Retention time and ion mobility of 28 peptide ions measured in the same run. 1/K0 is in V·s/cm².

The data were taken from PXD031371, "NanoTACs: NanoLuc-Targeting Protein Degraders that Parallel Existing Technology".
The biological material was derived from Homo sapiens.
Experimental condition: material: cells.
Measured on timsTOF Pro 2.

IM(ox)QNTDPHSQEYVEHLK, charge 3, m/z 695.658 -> 1/K0 0.900, RT 44.4 min
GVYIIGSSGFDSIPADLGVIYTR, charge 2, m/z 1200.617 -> 1/K0 1.284, RT 110.1 min
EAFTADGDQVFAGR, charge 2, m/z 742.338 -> 1/K0 0.992, RT 69.3 min
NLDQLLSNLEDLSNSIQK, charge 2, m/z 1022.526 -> 1/K0 1.184, RT 112.9 min
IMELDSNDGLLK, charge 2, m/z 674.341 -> 1/K0 0.967, RT 79.4 min
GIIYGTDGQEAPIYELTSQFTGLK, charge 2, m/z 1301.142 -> 1/K0 1.320, RT 110.7 min
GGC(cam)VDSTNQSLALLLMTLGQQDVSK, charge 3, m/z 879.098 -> 1/K0 1.093, RT 111.1 min
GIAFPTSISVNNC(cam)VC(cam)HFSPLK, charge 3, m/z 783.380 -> 1/K0 0.921, RT 94.6 min
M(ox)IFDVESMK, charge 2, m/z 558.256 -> 1/K0 0.867, RT 71.0 min
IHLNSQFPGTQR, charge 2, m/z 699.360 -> 1/K0 0.960, RT 50.4 min
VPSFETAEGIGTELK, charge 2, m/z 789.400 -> 1/K0 1.030, RT 83.2 min
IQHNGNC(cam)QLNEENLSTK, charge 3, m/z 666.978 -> 1/K0 0.855, RT 40.2 min
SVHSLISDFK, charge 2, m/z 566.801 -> 1/K0 0.886, RT 59.1 min
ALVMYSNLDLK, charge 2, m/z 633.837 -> 1/K0 0.932, RT 82.0 min
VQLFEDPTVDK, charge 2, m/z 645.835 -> 1/K0 0.918, RT 70.4 min
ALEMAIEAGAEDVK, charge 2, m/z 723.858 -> 1/K0 1.005, RT 74.4 min
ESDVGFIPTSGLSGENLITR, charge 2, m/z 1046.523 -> 1/K0 1.186, RT 96.3 min
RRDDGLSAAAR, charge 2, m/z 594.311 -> 1/K0 0.868, RT 11.6 min
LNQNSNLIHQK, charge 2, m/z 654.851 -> 1/K0 0.966, RT 33.8 min
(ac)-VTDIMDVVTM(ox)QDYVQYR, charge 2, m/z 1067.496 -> 1/K0 1.209, RT 103.1 min
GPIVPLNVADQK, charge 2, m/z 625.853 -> 1/K0 0.928, RT 67.6 min
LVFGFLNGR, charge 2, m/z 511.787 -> 1/K0 0.847, RT 90.7 min
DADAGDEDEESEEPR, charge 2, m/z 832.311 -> 1/K0 0.995, RT 38.4 min
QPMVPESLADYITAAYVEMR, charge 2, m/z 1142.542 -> 1/K0 1.233, RT 113.7 min
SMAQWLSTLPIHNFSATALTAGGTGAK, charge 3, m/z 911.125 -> 1/K0 1.110, RT 107.3 min
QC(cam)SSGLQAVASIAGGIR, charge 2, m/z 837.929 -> 1/K0 1.048, RT 88.3 min
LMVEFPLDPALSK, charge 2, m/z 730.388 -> 1/K0 0.988, RT 100.5 min
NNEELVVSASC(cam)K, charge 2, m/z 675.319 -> 1/K0 0.938, RT 46.0 min